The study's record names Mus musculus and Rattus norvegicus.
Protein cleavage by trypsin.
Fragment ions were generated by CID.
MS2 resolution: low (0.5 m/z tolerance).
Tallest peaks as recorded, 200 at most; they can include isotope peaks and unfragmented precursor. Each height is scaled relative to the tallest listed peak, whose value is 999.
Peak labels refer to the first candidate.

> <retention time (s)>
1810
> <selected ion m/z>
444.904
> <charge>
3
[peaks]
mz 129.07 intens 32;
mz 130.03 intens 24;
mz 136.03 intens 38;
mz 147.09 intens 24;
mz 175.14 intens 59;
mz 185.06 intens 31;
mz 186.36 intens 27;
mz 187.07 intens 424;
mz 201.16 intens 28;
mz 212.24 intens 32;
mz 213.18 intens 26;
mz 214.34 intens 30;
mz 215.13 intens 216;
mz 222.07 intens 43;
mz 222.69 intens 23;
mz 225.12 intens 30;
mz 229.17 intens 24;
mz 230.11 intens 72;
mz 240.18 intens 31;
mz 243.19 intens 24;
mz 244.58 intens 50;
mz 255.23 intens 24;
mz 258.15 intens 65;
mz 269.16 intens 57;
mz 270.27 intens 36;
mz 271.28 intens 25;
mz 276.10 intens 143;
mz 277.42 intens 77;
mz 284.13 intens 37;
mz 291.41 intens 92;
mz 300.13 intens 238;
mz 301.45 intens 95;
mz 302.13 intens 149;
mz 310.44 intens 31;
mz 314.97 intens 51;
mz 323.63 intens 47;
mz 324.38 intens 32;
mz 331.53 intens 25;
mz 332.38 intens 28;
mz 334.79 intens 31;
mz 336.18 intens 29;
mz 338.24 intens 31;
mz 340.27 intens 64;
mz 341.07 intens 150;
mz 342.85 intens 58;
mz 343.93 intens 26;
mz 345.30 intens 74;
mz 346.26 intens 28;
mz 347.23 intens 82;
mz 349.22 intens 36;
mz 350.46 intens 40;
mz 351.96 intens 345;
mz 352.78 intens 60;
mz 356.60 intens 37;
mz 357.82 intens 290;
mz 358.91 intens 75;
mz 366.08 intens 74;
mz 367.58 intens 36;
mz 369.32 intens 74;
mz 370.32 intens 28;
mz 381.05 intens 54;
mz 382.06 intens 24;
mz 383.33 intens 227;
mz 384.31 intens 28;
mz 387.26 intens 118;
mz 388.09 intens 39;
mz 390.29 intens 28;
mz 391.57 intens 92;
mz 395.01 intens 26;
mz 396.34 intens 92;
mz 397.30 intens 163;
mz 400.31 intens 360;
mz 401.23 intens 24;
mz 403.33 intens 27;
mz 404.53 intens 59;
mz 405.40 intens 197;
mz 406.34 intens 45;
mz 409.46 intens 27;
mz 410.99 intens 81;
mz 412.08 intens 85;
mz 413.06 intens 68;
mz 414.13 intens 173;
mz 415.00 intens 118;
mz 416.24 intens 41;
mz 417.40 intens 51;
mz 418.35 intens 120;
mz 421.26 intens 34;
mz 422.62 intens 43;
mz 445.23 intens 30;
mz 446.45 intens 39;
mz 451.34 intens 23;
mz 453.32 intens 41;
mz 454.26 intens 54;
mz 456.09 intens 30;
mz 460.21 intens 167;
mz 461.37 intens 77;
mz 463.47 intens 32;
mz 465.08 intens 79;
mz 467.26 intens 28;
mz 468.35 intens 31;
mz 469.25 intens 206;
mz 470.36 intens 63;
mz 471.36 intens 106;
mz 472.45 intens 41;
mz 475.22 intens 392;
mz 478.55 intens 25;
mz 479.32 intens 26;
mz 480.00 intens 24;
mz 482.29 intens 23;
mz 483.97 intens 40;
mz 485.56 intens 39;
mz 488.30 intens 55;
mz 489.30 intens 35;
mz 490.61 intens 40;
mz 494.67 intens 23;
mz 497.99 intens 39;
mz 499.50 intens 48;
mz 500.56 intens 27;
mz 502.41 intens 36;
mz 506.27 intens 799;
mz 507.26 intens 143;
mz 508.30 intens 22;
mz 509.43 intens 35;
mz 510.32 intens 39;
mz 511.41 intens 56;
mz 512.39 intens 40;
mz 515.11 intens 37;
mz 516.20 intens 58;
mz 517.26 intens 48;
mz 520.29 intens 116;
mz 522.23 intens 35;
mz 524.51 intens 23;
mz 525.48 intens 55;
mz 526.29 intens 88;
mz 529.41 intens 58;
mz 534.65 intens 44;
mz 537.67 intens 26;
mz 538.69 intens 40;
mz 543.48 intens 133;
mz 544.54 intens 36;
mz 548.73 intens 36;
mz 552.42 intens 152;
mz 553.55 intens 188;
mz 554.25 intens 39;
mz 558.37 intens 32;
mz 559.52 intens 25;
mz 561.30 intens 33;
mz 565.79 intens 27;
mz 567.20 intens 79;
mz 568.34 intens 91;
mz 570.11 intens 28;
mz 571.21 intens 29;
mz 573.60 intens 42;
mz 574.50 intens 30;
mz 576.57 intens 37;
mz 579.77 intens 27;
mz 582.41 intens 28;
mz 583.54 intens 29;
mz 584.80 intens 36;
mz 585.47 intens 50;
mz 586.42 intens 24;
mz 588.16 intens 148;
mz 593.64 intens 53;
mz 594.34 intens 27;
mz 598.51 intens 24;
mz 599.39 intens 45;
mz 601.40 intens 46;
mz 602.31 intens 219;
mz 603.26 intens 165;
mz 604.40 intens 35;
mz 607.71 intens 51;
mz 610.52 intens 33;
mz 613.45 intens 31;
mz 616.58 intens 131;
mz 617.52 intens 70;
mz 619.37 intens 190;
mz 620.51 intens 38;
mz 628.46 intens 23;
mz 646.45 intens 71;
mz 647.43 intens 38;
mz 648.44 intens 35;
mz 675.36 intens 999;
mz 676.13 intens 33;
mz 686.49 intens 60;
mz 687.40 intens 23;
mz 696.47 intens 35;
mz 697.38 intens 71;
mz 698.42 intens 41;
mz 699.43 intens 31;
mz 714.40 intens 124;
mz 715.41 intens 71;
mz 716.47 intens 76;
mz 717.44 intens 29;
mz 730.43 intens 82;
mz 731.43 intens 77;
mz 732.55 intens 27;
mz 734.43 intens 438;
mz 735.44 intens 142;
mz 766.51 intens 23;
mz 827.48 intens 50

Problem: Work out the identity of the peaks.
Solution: y1 (147.09) | y2 (276.10) | b5^2+ (300.13) | b6^2+ (357.82) | y3-H2O (387.26) | y3-H2O isotope (388.09) | b4 (471.36) | b4 isotope (472.45) | y4 (506.27) | y4 isotope (507.26) | b9-H2O^2+ (520.29) | y9^2+ (552.42) | b5 (599.39) | y5-NH3 (602.31) | y10^2+ (616.58) | y5 (619.37) | y5 isotope (620.51) | b6 (714.40) | b6 isotope (715.41) | y6 (734.43) | y6 isotope (735.44) | b7 (827.48)

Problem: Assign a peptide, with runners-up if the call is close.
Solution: TKQLQDLTEEK (99%)